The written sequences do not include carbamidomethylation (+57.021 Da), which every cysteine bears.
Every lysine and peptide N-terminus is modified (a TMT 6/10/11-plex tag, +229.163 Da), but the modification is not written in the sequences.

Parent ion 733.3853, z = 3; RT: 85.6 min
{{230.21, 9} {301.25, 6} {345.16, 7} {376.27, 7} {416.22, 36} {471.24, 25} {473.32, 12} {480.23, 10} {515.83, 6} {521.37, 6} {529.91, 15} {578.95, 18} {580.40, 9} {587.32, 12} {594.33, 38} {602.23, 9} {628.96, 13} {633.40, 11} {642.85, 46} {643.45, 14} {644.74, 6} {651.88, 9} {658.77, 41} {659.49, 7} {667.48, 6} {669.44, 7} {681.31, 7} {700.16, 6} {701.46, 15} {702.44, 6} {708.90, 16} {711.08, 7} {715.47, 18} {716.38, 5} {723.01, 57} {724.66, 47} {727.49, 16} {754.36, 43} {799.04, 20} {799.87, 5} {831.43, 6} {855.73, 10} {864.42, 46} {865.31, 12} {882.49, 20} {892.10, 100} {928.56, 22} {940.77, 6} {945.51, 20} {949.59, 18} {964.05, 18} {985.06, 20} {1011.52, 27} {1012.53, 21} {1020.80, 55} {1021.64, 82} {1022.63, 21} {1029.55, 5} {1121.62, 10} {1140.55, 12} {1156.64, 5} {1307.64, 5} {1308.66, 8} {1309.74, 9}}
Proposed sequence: ADGEKVEEQPGEQAPR (0.99)
Error: -1.8 ppm
Share of listed intensity explained: 50%
Cleavages seen: 12 of 15
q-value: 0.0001
Observed mass: 2197.134 Da
Ion assignments:
{{230.21, 9}(none) {301.25, 6}(b1) {345.16, 7}(none) {376.27, 7}(none) {416.22, 36}(b2) {471.24, 25}(y4) {473.32, 12}(b3) {480.23, 10}(b5²⁺) {515.83, 6}(none) {521.37, 6}(none) {529.91, 15}(b6²⁺) {578.95, 18}(none) {580.40, 9}(none) {587.32, 12}(none) {594.33, 38}(b7²⁺) {602.23, 9}(b4) {628.96, 13}(none) {633.40, 11}(y15³⁺) {642.85, 46}(none) {643.45, 14}(none) {644.74, 6}(none) {651.88, 9}(none) {658.77, 41}(b8²⁺) {659.49, 7}(none) {667.48, 6}(none) {669.44, 7}(none) {681.31, 7}(none) {700.16, 6}(none) {701.46, 15}(none) {702.44, 6}(none) {708.90, 16}(none) {711.08, 7}(none) {715.47, 18}(none) {716.38, 5}(none) {723.01, 57}(b9²⁺) {724.66, 47}(none) {727.49, 16}(prec-H2O³⁺) {754.36, 43}(y7) {799.04, 20}(y12²⁺) {799.87, 5}(none) {831.43, 6}(none) {855.73, 10}(none) {864.42, 46}(b12²⁺) {865.31, 12}(none) {882.49, 20}(y8) {892.10, 100}(y14²⁺) {928.56, 22}(b13²⁺) {940.77, 6}(none) {945.51, 20}(none) {949.59, 18}(y15²⁺) {964.05, 18}(b14²⁺) {985.06, 20}(none) {1011.52, 27}(y9) {1012.53, 21}(none) {1020.80, 55}(none) {1021.64, 82}(none) {1022.63, 21}(none) {1029.55, 5}(none) {1121.62, 10}(none) {1140.55, 12}(y10) {1156.64, 5}(none) {1307.64, 5}(none) {1308.66, 8}(none) {1309.74, 9}(none)}

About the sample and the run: Sample: Rattus norvegicus. The proteins underwent trypsin digestion. Spectra were acquired by CID fragmentation; the instrument was Orbitrap Fusion Lumos. The fragment scans are low resolution (about ±0.5 m/z).